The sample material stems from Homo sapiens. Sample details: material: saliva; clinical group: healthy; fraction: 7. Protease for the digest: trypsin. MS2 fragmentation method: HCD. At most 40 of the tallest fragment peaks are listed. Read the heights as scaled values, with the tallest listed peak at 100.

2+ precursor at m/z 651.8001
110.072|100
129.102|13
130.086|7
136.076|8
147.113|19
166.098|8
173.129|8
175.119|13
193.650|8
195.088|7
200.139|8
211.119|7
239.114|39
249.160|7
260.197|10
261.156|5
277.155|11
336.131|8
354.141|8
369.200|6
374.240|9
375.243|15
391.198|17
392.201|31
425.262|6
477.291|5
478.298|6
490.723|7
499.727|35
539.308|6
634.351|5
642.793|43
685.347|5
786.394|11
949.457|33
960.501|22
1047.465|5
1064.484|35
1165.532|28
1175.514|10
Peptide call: HTN[Deamidated]YTMEHIR
Match confidence: near certain
Modified residues: deamidation on N3
Elemental formula: C55H83N17O18S
Precursor error: +2.6 ppm
Intensity explained: 55%
Observed mass: 1301.586 Da
Order not fixed by the main ion series: M6-E7, H8-I9
Assignments: 110.072 immonium H | 136.076 immonium Y | 175.119 y1 | 211.119 a2 | 239.114 b2 | 336.131 b3-18 | 354.141 b3 | 425.262 y3 | 642.793 p-18^2 | 685.347 y5 | 786.394 y6 | 949.457 y7 | 1047.465 y8-17 | 1064.484 y8 | 1165.532 y9